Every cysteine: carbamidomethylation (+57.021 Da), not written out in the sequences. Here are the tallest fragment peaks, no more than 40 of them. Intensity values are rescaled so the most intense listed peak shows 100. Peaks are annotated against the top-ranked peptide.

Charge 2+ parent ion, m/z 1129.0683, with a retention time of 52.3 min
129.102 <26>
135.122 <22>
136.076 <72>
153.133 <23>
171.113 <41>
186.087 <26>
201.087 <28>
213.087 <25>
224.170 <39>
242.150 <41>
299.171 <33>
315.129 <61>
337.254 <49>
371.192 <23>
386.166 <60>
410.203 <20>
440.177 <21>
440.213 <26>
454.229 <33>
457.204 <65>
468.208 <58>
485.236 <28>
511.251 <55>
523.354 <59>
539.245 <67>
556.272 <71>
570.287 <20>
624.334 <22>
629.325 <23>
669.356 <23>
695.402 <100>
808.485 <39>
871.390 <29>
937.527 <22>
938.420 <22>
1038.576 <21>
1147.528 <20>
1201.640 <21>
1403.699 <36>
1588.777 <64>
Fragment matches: 135.122 (y1-H2O) | 136.076 (Imm-Y) | 153.133 (y1) | 171.113 (b2) | 186.087 (int(NA)) | 201.087 (int(AE)) | 224.170 (y2) | 242.150 (b3) | 299.171 (int(NAI)) | 315.129 (int(AEN)) | 337.254 (y3) | 371.192 (b4) | 386.166 (int(AAEN)) | 468.208 (b5-NH3) | 485.236 (b5) | 523.354 (y5) | 539.245 (b6-NH3) | 556.272 (b6) | 669.356 (b7) | 695.402 (y7) | 808.485 (y8) | 937.527 (y9) | 1038.576 (y10) | 1201.640 (y11) | 1403.699 (y13) | 1588.777 (y15)
Peptide call: VAAENAIGQSDYTEIGDSVLAK(+6)
Reliability: almost certain
Alternatives: none close
Modified residues: a heavy SILAC label on K22
Formula: C90[13C]6H155N25O37
Monoisotopic mass: 2256.1217 Da
Error: +0.2 ppm
Intensity explained: 73%
Bond coverage: 16 of 21
Protein: Titin (Ttn, A2ASS6)
Location: 15946-15967
Residues whose order the peaks leave open: V1-A2, G8-Q9, S10-D11, G16-D17, S18-V19

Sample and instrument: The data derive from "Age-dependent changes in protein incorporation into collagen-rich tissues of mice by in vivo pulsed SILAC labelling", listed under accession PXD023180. The sample is from Mus musculus. Recorded for this sample: treatment: pulsed SILAC heavy lysine diet. The digesting enzyme was trypsin. Spectra were acquired by HCD fragmentation.